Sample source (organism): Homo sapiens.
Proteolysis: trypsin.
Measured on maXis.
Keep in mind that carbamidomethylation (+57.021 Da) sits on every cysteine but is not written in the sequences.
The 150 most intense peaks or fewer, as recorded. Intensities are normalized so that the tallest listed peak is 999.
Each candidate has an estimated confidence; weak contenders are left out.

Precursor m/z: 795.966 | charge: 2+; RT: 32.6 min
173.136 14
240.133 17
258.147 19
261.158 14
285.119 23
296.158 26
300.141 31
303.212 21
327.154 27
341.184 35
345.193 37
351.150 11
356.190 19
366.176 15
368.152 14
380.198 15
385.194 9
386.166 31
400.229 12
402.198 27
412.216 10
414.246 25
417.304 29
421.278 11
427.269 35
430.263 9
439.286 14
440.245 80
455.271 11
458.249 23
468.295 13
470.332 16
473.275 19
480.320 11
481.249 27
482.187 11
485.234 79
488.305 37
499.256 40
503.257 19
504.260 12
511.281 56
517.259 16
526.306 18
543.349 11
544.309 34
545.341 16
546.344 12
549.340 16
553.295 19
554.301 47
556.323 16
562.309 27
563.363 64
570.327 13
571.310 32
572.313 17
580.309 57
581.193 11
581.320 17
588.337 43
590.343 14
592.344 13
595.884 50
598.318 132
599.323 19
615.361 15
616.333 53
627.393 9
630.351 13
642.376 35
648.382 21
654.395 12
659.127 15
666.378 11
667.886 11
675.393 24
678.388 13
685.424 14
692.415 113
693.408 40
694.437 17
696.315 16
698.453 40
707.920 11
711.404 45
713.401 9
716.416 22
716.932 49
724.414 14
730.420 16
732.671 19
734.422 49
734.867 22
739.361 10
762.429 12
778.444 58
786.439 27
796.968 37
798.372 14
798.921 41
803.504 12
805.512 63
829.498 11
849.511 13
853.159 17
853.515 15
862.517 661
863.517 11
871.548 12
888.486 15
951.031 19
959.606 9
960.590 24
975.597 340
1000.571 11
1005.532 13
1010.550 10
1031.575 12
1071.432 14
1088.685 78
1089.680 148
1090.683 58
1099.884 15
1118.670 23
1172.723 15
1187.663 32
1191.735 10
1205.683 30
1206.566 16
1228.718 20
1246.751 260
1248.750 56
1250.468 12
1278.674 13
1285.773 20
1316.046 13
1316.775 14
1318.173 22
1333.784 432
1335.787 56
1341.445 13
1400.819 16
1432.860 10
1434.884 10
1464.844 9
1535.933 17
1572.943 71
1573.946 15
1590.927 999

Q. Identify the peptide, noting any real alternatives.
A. GTVSGTLIGLEFIRK
Probability correct: 99%
Alternative assignments: none found

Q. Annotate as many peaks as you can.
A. 303.212 [y(2)], 563.363 [y(4)], 692.415 [y(5)], 862.517 [y(7)], 975.597 [y(8)], 488.305 [y(8)^2+], 1088.685 [y(9)], 1246.751 [y(11)], 1333.784 [y(12)], 1432.860 [y(13)], 716.932 [y(13)^2+], 258.147 [b(3)], 402.198 [b(5)], 503.257 [b(6)], 616.333 [b(7)], 786.439 [b(9)], 675.393 [y(5)-17], 1172.723 [y(10)-17], 615.361 [y(11)-17^2+], 1316.775 [y(12)-17], 707.920 [y(13)-18^2+], 240.133 [b(3)-18], 485.234 [b(6)-18], 598.318 [b(7)-18], 711.404 [b(8)-18], 1010.550 [b(11)-18], 588.337 [a(7)], 1590.927 [prec], 261.158 [internal-FI], 504.260 [b(6) isotope], 599.323 [b(7)-18 isotope], 863.517 [y(7) isotope]

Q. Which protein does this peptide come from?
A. Proprotein convertase subtilisin/kexin type 9 (PCSK9, Q8NBP7), residues 259 to 273.

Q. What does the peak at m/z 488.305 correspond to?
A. The ion y(8)^2+ gives the peak at m/z 488.305; it corresponds to the last 8 residues (IGLEFIRK), charge 2+.

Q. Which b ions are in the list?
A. b3, b5, b6, b7 and b9.

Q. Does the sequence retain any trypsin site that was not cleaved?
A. 1 (after R14).